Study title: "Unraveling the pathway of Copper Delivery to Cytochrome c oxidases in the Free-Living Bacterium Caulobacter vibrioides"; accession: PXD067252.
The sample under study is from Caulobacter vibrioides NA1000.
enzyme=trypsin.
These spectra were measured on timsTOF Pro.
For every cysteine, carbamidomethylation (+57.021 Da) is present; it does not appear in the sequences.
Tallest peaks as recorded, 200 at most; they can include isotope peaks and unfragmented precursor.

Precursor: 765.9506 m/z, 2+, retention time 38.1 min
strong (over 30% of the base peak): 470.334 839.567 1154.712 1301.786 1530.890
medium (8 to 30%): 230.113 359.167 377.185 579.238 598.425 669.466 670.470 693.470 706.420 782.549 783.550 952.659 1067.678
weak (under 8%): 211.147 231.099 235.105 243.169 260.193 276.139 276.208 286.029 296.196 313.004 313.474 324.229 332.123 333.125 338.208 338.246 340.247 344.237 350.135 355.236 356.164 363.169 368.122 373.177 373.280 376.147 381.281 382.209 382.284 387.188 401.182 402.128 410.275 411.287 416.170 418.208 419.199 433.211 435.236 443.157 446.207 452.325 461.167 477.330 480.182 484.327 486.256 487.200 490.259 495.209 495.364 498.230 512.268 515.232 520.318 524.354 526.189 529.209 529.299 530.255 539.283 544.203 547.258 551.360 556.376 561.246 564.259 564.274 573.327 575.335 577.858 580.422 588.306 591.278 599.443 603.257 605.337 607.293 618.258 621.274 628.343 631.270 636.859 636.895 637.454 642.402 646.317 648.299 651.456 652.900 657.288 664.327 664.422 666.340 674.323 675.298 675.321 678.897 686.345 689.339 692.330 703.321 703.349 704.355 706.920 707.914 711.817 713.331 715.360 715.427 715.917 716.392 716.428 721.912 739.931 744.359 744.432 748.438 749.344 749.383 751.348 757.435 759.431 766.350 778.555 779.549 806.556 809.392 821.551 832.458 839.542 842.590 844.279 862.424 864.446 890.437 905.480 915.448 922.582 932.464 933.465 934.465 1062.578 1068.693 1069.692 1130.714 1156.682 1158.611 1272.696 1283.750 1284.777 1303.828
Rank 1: TQFSDLGLAKPLLK [0.99]
Elemental formula: C71H119N17O20; Theoretical neutral mass: 1529.8817 Da; Error: +3.2 ppm; Matched intensity: 64%; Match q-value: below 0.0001; Protein's organism: Caulobacter vibrioides; Observed mass: 1529.887 Da; Order not fixed by the main ion series: L13-K14
Labelled peaks: 230.11 (b_2), 235.11 (internal FS), 243.17 (y_2-NH3), 260.19 (y_2), 324.23 (internal PLL), 332.12 (internal FSD-H2O), 333.13 (internal FSD-H2O M+1), 350.14 (internal FSD), 355.24 (internal LGLA), 359.17 (b_3-H2O), 373.28 (y_3), 377.19 (b_3), 410.28 (internal LAKP), 446.21 (b_4-H2O), 452.33 (y_4-H2O), 470.33 (y_4), 577.86 (y_11(2+)), 579.24 (b_5), 598.43 (y_5), 664.33 (a_6), 669.47 (y_6), 670.47 (y_6 M+1), 674.32 (b_6-H2O), 675.30 (b_6-NH3), 692.33 (b_6), 706.42 (y_13-H2O(2+)), 706.92 (y_13-H2O(2+) M+1), 715.43 (y_13(2+)), 749.34 (b_7), 757.44 (prec-NH3(2+)), 782.55 (y_7), 783.55 (y_7 M+1), 839.57 (y_8), 862.42 (b_8), 915.45 (b_9-H2O), 933.47 (b_9), 934.47 (b_9 M+1), 952.66 (y_9), 1067.68 (y_10), 1154.71 (y_11), 1158.61 (b_11), 1283.75 (y_12-H2O), 1301.79 (y_12), 1530.89 (prec)